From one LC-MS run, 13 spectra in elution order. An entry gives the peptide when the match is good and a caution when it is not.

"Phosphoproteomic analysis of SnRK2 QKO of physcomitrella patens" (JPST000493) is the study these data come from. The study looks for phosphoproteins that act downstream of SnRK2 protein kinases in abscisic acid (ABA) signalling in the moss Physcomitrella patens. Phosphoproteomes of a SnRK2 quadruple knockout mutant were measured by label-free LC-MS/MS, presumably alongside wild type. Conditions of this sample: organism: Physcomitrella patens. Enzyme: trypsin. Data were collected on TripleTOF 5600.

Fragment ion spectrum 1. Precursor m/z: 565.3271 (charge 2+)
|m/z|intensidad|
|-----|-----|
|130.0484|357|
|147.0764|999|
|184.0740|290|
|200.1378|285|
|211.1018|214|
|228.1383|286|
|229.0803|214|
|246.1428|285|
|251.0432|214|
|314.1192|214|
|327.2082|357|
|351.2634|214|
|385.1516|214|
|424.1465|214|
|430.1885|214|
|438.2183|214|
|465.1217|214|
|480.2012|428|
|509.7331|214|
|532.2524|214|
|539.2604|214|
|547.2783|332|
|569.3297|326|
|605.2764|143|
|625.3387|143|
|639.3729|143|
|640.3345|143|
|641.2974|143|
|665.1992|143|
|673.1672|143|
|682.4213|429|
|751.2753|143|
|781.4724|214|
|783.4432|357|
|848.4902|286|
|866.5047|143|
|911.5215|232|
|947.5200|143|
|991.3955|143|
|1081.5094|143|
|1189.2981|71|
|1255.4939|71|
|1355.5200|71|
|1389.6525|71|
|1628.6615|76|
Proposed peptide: NLVEILTTVQ
How sure: very strong, 99%
Theoretical neutral mass: 1128.6390 Da | Bonds covered: 6 of 9 | Precursor neutral mass: 1128.640 Da
Interpreted peaks: {"y1-NH3": 130.0484, "y1": 147.0764, "a2": 200.1378, "b2": 228.1383, "y2": 246.1428, "b3": 327.2082, "b5": 569.3297, "b6": 682.4213, "b8-H2O": 866.5047}

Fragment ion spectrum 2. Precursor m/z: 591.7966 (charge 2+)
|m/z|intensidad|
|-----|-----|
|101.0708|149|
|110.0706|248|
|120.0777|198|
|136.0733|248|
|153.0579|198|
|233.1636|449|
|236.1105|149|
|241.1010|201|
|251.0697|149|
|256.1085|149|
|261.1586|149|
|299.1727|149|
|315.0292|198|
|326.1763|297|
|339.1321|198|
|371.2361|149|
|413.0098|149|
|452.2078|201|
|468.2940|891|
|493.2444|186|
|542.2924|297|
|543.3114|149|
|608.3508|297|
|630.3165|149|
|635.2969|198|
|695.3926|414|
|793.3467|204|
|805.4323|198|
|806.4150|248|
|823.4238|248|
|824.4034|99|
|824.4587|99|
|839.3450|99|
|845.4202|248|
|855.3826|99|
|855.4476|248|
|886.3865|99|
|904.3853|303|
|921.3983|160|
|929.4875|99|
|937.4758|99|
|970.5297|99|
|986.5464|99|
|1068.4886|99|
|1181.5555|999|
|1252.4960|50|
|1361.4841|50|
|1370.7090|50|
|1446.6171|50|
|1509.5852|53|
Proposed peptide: LFQSAS[+79.9663]PPVR via the M+1 peak
How sure: strong, 90%
Theoretical neutral mass: 1180.5642 Da | Bonds covered: 6 of 9 | Precursor neutral mass: 1181.579 Da (M+1 peak)
Interpreted peaks: {"immonium Q": 101.0708, "a2": 233.1636, "b2": 261.1586, "y3": 371.2361, "y8-H2O 2+": 452.2078, "y4": 468.2940, "prec-H3PO4 2+": 542.2924, "y6-H3PO4": 608.3508, "y5": 635.2969, "y7-H3PO4": 695.3926, "y7": 793.3467, "y8-NH3": 904.3853, "y9-H3PO4": 970.5297, "y9": 1068.4886}

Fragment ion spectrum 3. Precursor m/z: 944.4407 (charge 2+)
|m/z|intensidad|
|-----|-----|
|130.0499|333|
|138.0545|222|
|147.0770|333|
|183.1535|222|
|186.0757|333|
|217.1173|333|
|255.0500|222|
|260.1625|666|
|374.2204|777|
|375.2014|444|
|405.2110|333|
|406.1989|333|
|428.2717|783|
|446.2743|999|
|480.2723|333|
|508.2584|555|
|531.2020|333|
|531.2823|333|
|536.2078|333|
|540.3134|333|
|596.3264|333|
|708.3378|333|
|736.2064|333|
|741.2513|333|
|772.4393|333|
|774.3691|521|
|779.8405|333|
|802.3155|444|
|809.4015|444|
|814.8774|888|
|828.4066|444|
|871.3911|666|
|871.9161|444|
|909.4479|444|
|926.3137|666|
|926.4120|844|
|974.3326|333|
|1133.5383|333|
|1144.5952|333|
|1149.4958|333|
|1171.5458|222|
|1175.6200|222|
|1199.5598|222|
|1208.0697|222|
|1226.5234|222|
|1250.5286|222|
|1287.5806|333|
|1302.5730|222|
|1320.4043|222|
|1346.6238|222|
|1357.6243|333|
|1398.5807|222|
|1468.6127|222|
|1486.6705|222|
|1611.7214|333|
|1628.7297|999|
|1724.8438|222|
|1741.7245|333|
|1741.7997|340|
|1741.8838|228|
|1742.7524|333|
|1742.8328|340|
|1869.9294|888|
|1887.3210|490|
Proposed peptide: GFGFVTFATDQDAEAALQ
How sure: strong, 85%
Theoretical neutral mass: 1886.8687 Da | Bonds covered: 6 of 17 | Precursor neutral mass: 1886.867 Da
Interpreted peaks: {"y1-NH3": 130.0499, "y1": 147.0770, "y2": 260.1625, "b5": 508.2584, "y5": 531.2823, "b8-H2O": 809.4015, "b11": 1171.5458, "b13": 1357.6243, "b14": 1486.6705, "b16-NH3": 1611.7214, "b16": 1628.7297, "b17": 1741.7997}

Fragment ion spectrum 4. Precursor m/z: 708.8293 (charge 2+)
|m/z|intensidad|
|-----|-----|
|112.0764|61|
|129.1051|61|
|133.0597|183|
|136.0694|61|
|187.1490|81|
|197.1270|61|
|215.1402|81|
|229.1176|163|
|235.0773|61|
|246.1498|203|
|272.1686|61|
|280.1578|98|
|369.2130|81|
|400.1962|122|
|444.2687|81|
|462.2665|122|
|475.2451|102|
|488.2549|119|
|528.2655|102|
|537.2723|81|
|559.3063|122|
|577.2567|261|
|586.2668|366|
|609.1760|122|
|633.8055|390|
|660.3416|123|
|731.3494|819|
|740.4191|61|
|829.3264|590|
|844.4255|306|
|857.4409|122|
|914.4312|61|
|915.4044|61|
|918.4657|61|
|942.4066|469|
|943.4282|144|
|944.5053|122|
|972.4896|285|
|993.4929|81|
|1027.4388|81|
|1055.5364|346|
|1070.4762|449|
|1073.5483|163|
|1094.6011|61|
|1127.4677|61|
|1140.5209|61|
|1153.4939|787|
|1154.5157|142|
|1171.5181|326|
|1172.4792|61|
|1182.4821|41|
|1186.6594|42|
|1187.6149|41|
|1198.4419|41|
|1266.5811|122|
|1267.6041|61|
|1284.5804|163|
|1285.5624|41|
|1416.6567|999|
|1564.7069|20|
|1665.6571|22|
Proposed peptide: RVYS[+79.9663]AGDIQTLN
How sure: very strong, 99%
Theoretical neutral mass: 1415.6446 Da | Bonds covered: 5 of 11 | Precursor neutral mass: 1415.644 Da
Interpreted peaks: {"y1": 133.0597, "TL-H2O internal": 197.1270, "TL internal": 215.1402, "y2-NH3": 229.1176, "y4": 475.2451, "b4-H3PO4": 488.2549, "b10-H3PO4 2+": 537.2723, "b5-H3PO4": 559.3063, "b10-H2O 2+": 577.2567, "b10 2+": 586.2668, "b11-H2O 2+": 633.8055, "b7-H3PO4": 731.3494, "b7": 829.3264, "b8-H3PO4": 844.4255, "b8": 942.4066, "b9-H3PO4": 972.4896, "b9": 1070.4762, "b10-H3PO4": 1073.5483, "b10-H2O": 1153.4939, "b10": 1171.5181, "b11-H2O": 1266.5811, "b11": 1284.5804, "prec": 1416.6567}

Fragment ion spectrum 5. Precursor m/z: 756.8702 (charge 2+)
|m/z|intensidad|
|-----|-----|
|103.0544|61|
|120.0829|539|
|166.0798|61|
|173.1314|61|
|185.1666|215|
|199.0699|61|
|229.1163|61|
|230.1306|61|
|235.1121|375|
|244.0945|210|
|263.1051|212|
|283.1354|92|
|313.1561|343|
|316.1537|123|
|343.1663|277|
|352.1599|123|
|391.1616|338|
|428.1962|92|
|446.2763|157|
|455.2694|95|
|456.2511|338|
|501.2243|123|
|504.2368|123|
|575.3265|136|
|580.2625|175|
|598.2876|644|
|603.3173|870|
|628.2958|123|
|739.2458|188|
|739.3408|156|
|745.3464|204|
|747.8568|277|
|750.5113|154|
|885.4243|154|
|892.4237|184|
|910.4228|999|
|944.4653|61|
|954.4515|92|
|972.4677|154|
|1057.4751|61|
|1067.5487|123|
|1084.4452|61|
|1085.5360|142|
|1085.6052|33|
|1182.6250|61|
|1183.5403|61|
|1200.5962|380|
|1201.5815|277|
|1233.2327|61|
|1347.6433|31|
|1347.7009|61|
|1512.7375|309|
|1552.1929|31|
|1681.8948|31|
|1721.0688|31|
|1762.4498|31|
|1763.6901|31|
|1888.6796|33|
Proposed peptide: LVDQFPGQSIDFF
How sure: very strong, 98%
Theoretical neutral mass: 1511.7296 Da | Bonds covered: 6 of 12 | Precursor neutral mass: 1511.726 Da
Interpreted peaks: {"immonium F": 120.0829, "a2": 185.1666, "ID internal": 229.1163, "DQ internal": 244.0945, "DF internal": 263.1051, "y2": 313.1561, "DQF internal": 391.1616, "b4": 456.2511, "PGQSID internal": 598.2876, "b5": 603.3173, "y5": 628.2958, "y6-NH3": 739.3408, "prec-H2O 2+": 747.8568, "y8-H2O": 892.4237, "y8": 910.4228, "b9-H2O": 954.4515, "b9": 972.4677, "b10-H2O": 1067.5487, "b11-NH3": 1183.5403, "b11": 1200.5962, "b12": 1347.6433, "prec": 1512.7375}

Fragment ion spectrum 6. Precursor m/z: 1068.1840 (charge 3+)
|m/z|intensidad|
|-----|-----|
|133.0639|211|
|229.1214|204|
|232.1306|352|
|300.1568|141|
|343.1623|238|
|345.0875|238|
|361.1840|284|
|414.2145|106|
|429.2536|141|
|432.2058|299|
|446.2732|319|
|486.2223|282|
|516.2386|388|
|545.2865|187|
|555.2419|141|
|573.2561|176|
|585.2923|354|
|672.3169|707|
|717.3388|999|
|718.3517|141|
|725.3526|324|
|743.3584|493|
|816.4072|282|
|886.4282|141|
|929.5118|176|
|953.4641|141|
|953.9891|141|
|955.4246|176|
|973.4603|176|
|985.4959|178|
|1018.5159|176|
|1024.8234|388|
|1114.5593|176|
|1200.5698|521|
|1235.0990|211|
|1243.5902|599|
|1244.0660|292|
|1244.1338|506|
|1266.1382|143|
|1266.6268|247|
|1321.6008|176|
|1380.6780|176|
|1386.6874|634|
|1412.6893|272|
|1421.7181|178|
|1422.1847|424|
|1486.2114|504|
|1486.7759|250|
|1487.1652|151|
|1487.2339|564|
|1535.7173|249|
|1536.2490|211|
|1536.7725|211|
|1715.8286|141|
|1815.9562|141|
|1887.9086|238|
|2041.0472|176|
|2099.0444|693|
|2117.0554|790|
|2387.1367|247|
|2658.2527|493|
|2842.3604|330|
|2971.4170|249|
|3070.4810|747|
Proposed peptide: SLEDAGVATEEVNYINAHATSTLVGDLAEVN
How sure: strong, 90%
Theoretical neutral mass: 3201.5313 Da | Bonds covered: 14 of 30 | Precursor neutral mass: 3201.530 Da
Interpreted peaks: {"y2": 232.1306, "DLA internal": 300.1568, "y3-H2O": 343.1623, "y4": 432.2058, "b5": 516.2386, "y5": 545.2865, "b6-H2O": 555.2419, "b6": 573.2561, "b7": 672.3169, "y7": 717.3388, "b8-H2O": 725.3526, "b8": 743.3584, "y8": 816.4072, "y9": 929.5118, "b10-H2O": 955.4246, "b10": 973.4603, "b24-NH3 2+": 1235.0990, "b24 2+": 1243.5902, "y24 2+": 1266.1382, "b28-H2O 2+": 1412.6893, "b28 2+": 1421.7181, "b29 2+": 1486.2114, "b30 2+": 1535.7173, "y18": 1887.9086, "b23": 2387.1367, "b26": 2658.2527, "b28": 2842.3604, "b29": 2971.4170, "b30": 3070.4810}

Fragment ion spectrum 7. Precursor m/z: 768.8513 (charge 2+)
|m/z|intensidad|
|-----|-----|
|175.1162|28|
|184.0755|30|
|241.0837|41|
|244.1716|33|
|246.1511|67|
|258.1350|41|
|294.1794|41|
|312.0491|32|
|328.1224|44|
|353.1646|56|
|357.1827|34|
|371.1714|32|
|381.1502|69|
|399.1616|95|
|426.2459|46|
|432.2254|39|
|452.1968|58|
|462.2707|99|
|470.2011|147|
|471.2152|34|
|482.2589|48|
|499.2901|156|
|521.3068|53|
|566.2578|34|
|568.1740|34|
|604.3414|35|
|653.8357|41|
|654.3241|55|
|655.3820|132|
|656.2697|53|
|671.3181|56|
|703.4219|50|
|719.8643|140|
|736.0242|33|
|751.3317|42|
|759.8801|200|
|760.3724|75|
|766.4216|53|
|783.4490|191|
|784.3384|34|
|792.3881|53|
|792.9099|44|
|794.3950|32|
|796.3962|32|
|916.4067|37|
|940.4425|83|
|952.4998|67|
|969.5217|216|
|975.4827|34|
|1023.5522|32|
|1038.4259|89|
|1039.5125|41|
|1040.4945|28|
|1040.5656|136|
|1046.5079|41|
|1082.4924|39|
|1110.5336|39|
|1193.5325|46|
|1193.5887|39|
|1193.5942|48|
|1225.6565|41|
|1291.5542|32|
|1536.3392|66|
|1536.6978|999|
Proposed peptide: SGS[+79.9663]GGAAWQRPGVLN
How sure: weak, 55%
Lower-ranked matches: S[+79.9663]GSGGAAWQRPGVLN, weak, 45%
Precursor neutral mass: 1535.688 Da
Interpreted peaks, taking the likeliest candidate: {"b5-H3PO4": 328.1224, "b6-H3PO4": 399.1616, "b7-H3PO4": 470.2011, "y5-NH3": 482.2589, "y5": 499.2901, "b7": 568.1740, "b14-H3PO4 2+": 653.8357, "y6": 655.3820, "b8-H3PO4": 656.2697, "prec-H3PO4 2+": 719.8643, "y7-NH3": 766.4216, "y7": 783.4490, "b9-H3PO4": 784.3384, "b10-H3PO4": 940.4425, "y8-NH3": 952.4998, "y8": 969.5217, "y9-NH3": 1023.5522, "b10": 1038.4259, "y9": 1040.5656, "b13-H3PO4": 1193.5887, "y12": 1225.6565, "b13": 1291.5542, "prec": 1536.6978}

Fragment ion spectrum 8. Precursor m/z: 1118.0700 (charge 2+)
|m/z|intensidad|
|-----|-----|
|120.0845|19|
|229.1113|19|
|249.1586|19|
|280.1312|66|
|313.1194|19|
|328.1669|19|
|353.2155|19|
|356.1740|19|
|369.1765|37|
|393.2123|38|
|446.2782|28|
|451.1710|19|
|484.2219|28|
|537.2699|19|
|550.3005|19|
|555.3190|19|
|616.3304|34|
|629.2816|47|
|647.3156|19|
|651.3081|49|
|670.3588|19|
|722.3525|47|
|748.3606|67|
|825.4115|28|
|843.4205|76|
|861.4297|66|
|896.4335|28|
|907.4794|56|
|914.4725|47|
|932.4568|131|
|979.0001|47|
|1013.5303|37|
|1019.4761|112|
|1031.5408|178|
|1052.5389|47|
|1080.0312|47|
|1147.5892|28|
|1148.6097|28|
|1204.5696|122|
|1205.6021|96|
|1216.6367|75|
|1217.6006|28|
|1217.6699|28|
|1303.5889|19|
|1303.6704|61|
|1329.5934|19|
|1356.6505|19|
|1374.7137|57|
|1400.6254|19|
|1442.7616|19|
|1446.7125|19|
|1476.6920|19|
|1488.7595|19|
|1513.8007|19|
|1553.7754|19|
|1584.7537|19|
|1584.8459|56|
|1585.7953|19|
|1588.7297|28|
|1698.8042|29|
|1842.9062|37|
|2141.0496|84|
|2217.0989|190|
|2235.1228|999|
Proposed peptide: DLSSMLTLAVGKPEAANGSIFN
How sure: very strong, 99%
Theoretical neutral mass: 2234.1253 Da | Bonds covered: 13 of 21 | Precursor neutral mass: 2234.125 Da
Interpreted peaks: {"y2": 280.1312, "PEAA internal": 369.1765, "y3": 393.2123, "y5": 537.2699, "b6": 647.3156, "y6": 651.3081, "y7": 722.3525, "b7": 748.3606, "b8-H2O": 843.4205, "b8": 861.4297, "b9-H2O": 914.4725, "b10-H2O": 1013.5303, "y10": 1019.4761, "b10": 1031.5408, "y11": 1147.5892, "b12": 1216.6367, "y13": 1303.6704, "y14": 1374.7137, "b14": 1442.7616, "b15": 1513.8007, "b16": 1584.8459, "b19": 1842.9062}

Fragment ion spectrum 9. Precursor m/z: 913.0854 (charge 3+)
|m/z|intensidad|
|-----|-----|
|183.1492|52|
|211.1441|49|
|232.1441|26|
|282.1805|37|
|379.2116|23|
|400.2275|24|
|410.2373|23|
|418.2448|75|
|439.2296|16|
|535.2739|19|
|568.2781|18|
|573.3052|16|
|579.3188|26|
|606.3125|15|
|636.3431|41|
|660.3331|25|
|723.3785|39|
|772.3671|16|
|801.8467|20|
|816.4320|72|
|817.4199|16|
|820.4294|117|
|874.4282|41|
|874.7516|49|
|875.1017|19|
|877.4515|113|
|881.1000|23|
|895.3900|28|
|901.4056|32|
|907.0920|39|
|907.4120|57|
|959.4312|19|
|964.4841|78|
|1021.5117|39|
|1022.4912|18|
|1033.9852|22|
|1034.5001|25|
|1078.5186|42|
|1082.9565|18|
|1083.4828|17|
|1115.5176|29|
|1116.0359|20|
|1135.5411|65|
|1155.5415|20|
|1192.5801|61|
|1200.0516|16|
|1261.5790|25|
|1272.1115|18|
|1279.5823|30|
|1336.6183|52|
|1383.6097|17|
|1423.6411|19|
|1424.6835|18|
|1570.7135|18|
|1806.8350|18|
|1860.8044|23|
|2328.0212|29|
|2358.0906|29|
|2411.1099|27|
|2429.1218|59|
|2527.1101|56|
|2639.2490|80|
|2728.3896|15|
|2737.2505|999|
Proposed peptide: PLAQYSRPS[+79.9663]SFSGSGGGGSGPSGSLFGR
How sure: weak, 50%
Lower-ranked matches: PLAQYSRPSS[+79.9663]FSGSGGGGSGPSGSLFGR, weak, 50%
Precursor neutral mass: 2736.234 Da
Interpreted peaks, taking the likeliest candidate: {"a2": 183.1492, "b2": 211.1441, "y2": 232.1441, "b3": 282.1805, "y3": 379.2116, "b4": 410.2373, "y9 2+": 439.2296, "b10-H3PO4 2+": 535.2739, "y13 2+": 568.2781, "b5": 573.3052, "y5": 579.3188, "y6": 636.3431, "b6": 660.3331, "y7": 723.3785, "b15 2+": 801.8467, "b7": 816.4320, "y8": 820.4294, "y9": 877.4515, "prec-H2O 3+": 907.0920, "prec-NH3 3+": 907.4120, "y10": 964.4841, "y11": 1021.5117, "y23-H3PO4 2+": 1033.9852, "y12": 1078.5186, "y23 2+": 1082.9565, "y24-H3PO4 2+": 1115.5176, "y13": 1135.5411, "y14": 1192.5801, "y15-H2O": 1261.5790, "y15": 1279.5823, "y16": 1336.6183, "b12-H2O": 1383.6097, "y17": 1423.6411, "y18": 1570.7135, "b19": 1860.8044, "y24": 2328.0212, "y25-H3PO4": 2358.0906, "y26-H3PO4": 2429.1218, "y26": 2527.1101}

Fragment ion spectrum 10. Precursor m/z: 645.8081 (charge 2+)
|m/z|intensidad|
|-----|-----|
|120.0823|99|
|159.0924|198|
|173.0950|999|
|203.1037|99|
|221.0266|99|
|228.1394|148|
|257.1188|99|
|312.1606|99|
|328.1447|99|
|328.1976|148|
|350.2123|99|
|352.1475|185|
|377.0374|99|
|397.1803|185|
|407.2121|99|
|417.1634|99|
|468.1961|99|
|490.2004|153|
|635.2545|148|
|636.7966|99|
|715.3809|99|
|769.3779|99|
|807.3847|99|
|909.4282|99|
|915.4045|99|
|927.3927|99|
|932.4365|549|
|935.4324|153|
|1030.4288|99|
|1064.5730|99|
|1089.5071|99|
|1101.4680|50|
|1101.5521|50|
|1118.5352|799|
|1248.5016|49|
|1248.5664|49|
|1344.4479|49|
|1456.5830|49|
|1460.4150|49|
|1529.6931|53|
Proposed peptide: AANVQVEGYWPG
How sure: very weak, 30%
Precursor neutral mass: 1289.602 Da
Interpreted peaks: {"immonium W": 159.0924, "y2": 173.0950, "prec-H2O 2+": 636.7966, "b8": 769.3779, "y7": 807.3847, "b9-NH3": 915.4045, "b9": 932.4365, "y8": 935.4324, "b10": 1118.5352}

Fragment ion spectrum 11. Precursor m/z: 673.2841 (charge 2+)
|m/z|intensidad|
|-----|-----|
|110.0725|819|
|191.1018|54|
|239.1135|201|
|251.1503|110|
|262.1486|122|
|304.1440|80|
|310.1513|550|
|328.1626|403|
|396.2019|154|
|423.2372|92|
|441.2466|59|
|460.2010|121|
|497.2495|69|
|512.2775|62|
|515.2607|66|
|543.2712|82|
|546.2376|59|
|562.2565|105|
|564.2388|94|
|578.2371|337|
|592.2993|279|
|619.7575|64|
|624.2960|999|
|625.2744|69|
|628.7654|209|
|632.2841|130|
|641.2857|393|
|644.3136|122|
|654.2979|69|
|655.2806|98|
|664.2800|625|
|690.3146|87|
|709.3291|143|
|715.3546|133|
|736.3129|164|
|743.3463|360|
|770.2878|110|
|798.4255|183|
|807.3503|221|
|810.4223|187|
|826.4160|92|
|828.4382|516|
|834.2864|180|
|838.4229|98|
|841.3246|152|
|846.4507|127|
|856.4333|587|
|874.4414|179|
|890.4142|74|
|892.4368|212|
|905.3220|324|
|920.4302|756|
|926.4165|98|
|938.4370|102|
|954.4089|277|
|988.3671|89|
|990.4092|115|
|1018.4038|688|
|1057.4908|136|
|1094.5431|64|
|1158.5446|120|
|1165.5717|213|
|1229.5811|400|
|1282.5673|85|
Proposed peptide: RM[+15.9949]S[+79.9663]SFEALHTA
How sure: weak, 55%
Lower-ranked matches: RM[+15.9949]SS[+79.9663]FEALHTA, weak, 45%
Precursor neutral mass: 1344.554 Da
Interpreted peaks, taking the likeliest candidate: {"immonium H": 110.0725, "y2": 191.1018, "HT internal": 239.1135, "LH internal": 251.1503, "b2": 304.1440, "y3-H2O": 310.1513, "y3": 328.1626, "y4-H2O": 423.2372, "y4": 441.2466, "b4-H3PO4": 460.2010, "y5": 512.2775, "b9 2+": 578.2371, "b10-H2O 2+": 619.7575, "prec-H3PO4 2+": 624.2960, "b10 2+": 628.7654, "prec-CH4SO 2+": 641.2857, "prec-H2O 2+": 664.2800, "b6-H3PO4": 736.3129, "b6-CH4SO": 770.2878, "b7-H3PO4": 807.3503, "b6": 834.2864, "b7-CH4SO": 841.3246, "b7": 905.3220, "b8-H3PO4": 920.4302, "b8-CH4SO": 954.4089, "a8": 990.4092, "b8": 1018.4038, "b9-H3PO4": 1057.4908, "b10-H3PO4": 1158.5446}

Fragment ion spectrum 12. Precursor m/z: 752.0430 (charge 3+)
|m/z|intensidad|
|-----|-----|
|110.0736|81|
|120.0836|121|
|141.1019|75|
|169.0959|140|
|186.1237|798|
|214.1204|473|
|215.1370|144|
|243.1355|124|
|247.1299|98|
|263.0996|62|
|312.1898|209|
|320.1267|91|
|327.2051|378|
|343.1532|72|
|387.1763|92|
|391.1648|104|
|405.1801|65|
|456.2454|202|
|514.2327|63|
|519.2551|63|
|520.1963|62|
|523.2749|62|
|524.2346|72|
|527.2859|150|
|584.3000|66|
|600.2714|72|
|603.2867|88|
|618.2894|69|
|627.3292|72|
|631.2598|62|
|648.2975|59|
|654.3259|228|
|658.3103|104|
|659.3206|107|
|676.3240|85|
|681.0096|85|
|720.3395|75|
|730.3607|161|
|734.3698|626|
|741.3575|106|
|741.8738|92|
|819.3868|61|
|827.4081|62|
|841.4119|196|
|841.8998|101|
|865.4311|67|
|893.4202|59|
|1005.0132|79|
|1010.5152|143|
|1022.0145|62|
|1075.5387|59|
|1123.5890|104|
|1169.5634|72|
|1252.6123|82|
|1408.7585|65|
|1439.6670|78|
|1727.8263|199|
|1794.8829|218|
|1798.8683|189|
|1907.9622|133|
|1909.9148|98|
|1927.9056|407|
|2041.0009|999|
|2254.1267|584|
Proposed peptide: NVIEAGFDGVEIHAAHAYLID
How sure: very strong, 99%
Theoretical neutral mass: 2253.1066 Da | Bonds covered: 10 of 20 | Precursor neutral mass: 2253.107 Da
Interpreted peaks: {"immonium H": 110.0736, "immonium F": 120.0836, "a2": 186.1237, "b2": 214.1204, "IE-CO internal": 215.1370, "IE internal": 243.1355, "y2": 247.1299, "GFD internal": 320.1267, "b3": 327.2051, "b4": 456.2454, "y4": 523.2749, "b5": 527.2859, "b6": 584.3000, "y19 3+": 681.0096, "y9": 1010.5152, "y10": 1123.5890, "y11": 1252.6123, "y16": 1727.8263, "y17": 1798.8683, "y18-H2O": 1909.9148, "y18": 1927.9056, "y19": 2041.0009, "prec": 2254.1267}

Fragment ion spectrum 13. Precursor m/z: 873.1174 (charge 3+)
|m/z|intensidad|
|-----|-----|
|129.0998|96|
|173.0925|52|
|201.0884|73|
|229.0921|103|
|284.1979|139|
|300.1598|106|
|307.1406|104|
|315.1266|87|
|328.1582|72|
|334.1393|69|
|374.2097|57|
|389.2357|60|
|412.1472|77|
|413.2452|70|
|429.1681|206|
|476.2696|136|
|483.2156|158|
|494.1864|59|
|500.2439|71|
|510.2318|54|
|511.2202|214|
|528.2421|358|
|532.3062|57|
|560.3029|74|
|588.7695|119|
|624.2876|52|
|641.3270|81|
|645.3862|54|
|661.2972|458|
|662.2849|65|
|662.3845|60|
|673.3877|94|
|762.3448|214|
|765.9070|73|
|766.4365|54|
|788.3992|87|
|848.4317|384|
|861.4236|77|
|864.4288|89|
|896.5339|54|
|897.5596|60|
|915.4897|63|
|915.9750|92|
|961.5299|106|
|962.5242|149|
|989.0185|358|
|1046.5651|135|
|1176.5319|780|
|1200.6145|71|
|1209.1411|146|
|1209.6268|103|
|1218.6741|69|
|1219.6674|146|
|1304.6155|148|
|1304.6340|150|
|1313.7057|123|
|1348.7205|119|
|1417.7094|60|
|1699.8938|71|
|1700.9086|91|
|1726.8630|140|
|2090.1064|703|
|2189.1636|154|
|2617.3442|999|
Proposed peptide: AENNVLFEGILLKPSMVTPGAEC[+57.0215]K
How sure: very strong, 99%
Theoretical neutral mass: 2616.3291 Da | Bonds covered: 15 of 23 | Precursor neutral mass: 2616.330 Da
Interpreted peaks: {"a2": 173.0925, "b2": 201.0884, "NN internal": 229.0921, "GIL internal": 284.1979, "y2": 307.1406, "b3": 315.1266, "FEG internal": 334.1393, "b4-NH3": 412.1472, "b4": 429.1681, "a5": 500.2439, "b5-H2O": 510.2318, "b5-NH3": 511.2202, "b5": 528.2421, "y11 2+": 588.7695, "b6-NH3": 624.2876, "b6": 641.3270, "y6": 661.2972, "y7": 762.3448, "y14 2+": 765.9070, "b7": 788.3992, "y8": 861.4236, "y17 2+": 915.4897, "y18 2+": 989.0185, "y11": 1176.5319, "b11": 1200.6145, "y22 2+": 1209.1411, "y12": 1304.6340, "b12": 1313.7057, "y13": 1417.7094, "y16": 1700.9086, "y19": 2090.1064, "y20": 2189.1636, "prec": 2617.3442}